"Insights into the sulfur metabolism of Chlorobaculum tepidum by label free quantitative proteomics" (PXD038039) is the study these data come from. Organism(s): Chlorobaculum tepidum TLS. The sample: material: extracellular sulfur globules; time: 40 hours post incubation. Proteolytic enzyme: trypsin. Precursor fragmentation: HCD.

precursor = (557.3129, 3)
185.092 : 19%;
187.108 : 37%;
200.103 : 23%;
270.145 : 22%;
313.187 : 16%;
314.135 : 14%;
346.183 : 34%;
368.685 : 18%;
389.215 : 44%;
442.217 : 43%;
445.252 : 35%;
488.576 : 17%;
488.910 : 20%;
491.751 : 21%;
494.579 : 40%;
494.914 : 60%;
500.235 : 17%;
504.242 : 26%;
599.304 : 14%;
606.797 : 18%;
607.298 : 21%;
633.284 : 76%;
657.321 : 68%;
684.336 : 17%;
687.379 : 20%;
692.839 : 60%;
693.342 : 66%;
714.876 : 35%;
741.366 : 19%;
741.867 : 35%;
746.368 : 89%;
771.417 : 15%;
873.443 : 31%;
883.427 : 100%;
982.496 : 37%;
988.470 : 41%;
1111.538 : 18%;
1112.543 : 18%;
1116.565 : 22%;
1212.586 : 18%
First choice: KIAQIKDGEELVGNR
Probability: 0.99
Alternative assignments: none
Modifications: none | Mass error: +0.6 ppm | Cleavages seen: 8 of 14 | From protein: Protein RecA (recA, O52393) | Residues: 240-254 | Organism: Chlorobaculum tepidum | Precursor neutral mass: 1668.917 Da | Order not shown by the fragments: A3-I5, G8-E9, E10-L11, G13-R15
Peak labels: 346.183 = y3; 445.252 = y4; 687.379 = y6; 714.876 = y13++; 771.417 = y14++; 873.443 = y8; 988.470 = y9; 1116.565 = y10
Probable second peptide in the scan: VSPATTEVHIEDVDR (3+, m/z 556.61): 187.108 = b2; 389.215 = y3; 504.242 = y4; 633.284 = y5; 746.368 = y6; 883.427 = y7; 982.496 = y8; 1111.538 = y9; 1212.586 = y10